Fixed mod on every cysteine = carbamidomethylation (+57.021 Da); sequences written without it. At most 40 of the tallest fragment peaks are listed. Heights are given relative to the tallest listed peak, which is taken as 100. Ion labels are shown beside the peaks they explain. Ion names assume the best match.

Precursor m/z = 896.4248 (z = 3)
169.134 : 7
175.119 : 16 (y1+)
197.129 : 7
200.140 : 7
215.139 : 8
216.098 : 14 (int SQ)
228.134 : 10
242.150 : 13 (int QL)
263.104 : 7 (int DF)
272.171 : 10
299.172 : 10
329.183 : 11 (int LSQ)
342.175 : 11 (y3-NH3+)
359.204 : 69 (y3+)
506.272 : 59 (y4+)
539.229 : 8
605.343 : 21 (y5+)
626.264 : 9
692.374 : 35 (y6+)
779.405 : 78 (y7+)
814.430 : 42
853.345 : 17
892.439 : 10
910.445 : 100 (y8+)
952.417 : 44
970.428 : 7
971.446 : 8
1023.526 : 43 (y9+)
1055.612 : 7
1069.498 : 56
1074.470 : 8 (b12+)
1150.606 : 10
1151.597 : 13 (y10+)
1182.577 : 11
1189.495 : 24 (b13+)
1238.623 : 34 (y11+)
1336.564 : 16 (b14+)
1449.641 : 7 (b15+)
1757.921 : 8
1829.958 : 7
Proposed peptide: GGDESTGKGDGLDFLSQLMSSVFPSR - high
Calculated monoisotopic mass: 2686.2545 Da | Bond coverage: 13 of 25 | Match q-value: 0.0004 | Order not fixed by the main ion series: G1-L12, P24-S25

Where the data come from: Sampled organism(s): Cricetulus griseus. Sample conditions: strain: CHO cells; material: cells; extract: membrane fraction. Proteins were proteolysed with trypsin. Measurements were performed with Q Exactive HF as the instrument. The peak lists were processed by MaxQuant, which moves fragments of known charge to their 1+ m/z.